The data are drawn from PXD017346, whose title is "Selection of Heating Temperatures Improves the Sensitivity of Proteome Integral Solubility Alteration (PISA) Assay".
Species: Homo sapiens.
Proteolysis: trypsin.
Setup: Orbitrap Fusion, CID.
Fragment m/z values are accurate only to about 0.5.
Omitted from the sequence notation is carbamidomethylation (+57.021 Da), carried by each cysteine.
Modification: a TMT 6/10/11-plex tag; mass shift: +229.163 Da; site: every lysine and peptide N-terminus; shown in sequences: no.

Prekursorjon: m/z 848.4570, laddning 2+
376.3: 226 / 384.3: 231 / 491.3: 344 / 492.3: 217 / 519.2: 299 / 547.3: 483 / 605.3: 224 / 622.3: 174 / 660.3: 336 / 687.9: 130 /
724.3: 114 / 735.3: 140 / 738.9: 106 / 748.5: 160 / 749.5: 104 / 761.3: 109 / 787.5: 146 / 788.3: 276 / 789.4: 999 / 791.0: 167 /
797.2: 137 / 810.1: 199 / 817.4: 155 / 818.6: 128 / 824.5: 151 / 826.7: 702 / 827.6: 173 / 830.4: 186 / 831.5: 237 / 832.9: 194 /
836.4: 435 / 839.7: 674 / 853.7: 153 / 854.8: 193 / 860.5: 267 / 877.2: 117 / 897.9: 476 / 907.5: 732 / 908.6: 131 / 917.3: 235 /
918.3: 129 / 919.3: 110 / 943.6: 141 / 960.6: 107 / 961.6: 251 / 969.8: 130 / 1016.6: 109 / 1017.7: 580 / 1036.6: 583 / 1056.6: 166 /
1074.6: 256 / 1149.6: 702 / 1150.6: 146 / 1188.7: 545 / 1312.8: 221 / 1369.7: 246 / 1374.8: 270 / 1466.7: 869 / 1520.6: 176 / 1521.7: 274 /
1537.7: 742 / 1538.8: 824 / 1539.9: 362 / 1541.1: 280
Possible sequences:
1. PGYLEATLNWFR, 0.99
Modified residues: only the fixed ones | Precursor error: +0.7 ppm | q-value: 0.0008 | Protein's organism: Homo sapiens | Order not shown by the fragments: none
Peak assignments: [(384.3, "b2"), (491.3, "y3-NH3"), (519.2, "a3 or y8^2+"), (547.3, "b3"), (605.3, "y4-NH3"), (622.3, "y4"), (660.3, "b4"), (735.3, "y5"), (789.4, "b5"), (836.4, "y6"), (839.7, "precursor-H2O^2+"), (860.5, "b6"), (907.5, "y7"), (908.6, "y7 iso1"), (943.6, "b7-H2O"), (961.6, "b7"), (1036.6, "y8"), (1056.6, "b8-H2O"), (1074.6, "b8"), (1149.6, "y9"), (1150.6, "y9 iso1"), (1188.7, "b9"), (1312.8, "y10"), (1369.7, "y11"), (1374.8, "b10"), (1521.7, "b11")]